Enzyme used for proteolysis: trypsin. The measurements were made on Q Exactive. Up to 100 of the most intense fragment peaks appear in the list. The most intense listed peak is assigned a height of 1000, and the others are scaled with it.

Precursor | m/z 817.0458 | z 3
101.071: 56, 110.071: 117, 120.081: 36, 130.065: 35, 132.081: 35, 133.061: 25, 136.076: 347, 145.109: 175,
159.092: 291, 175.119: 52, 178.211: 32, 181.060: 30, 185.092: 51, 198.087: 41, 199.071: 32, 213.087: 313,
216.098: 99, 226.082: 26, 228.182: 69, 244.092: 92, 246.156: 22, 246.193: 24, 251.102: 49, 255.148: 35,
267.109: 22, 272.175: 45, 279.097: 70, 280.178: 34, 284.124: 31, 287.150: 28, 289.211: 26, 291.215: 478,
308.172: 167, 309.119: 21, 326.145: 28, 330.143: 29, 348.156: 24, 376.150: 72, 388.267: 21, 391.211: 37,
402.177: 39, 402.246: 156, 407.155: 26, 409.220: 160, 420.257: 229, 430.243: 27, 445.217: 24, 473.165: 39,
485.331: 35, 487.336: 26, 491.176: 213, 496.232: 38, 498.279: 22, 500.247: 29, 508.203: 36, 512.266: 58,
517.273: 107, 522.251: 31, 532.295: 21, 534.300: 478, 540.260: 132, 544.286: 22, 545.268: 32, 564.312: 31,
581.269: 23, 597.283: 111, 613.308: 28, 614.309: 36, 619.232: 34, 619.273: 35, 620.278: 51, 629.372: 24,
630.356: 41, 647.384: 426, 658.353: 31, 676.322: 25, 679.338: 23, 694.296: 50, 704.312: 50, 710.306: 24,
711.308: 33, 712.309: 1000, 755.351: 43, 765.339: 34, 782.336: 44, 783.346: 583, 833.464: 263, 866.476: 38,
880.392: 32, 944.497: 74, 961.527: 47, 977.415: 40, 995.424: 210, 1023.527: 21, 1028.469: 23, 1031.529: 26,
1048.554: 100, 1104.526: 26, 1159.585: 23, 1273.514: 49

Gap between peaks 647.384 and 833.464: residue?
Peak-to-peak difference 186.080; matches tryptophan (W), residue mass 186.079.

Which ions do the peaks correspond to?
{"immonium Q": 101.071, "immonium Y": 136.076, "tag ion": 145.109, "immonium W": 159.092, "internal PD-CO": 185.092, "internal QS-H2O": 198.087, "internal PD": 213.087, "internal QS": 216.098, "internal DQ": 244.092, "internal DY-CO": 251.102, "internal DY": 279.097, "a1": 280.178, "internal DAP": 284.124, "y1": 291.215, "b1": 308.172, "internal PDY": 376.150, "b2-H2O": 391.211, "internal SQW": 402.177, "y2-H2O": 402.246, "internal YDQ": 407.155, "b2": 409.220, "y2": 420.257, "internal PDYD": 491.176, "a3": 512.266, "y3-NH3": 517.273, "b3-H2O": 522.251, "y3": 534.300, "b3": 540.260, "b4": 597.283, "internal PDYDQ": 619.232, "y4-H2O": 629.372, "y4-NH3": 630.356, "y4": 647.384, "b5-H2O": 694.296, "b5": 712.309, "a6": 755.351, "b6-H2O": 765.339, "b6": 783.346, "y5": 833.464, "b7": 880.392, "y6-NH3": 944.497, "y6": 961.527, "b8-H2O": 977.415, "b8": 995.424, "y7-NH3": 1031.529, "y7": 1048.554, "y8-NH3": 1159.585, "b10": 1273.514}

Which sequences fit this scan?
[iTRAQ4plex]-YTMGDAPDYDQSQWLNEK[iTRAQ4plex] [99%]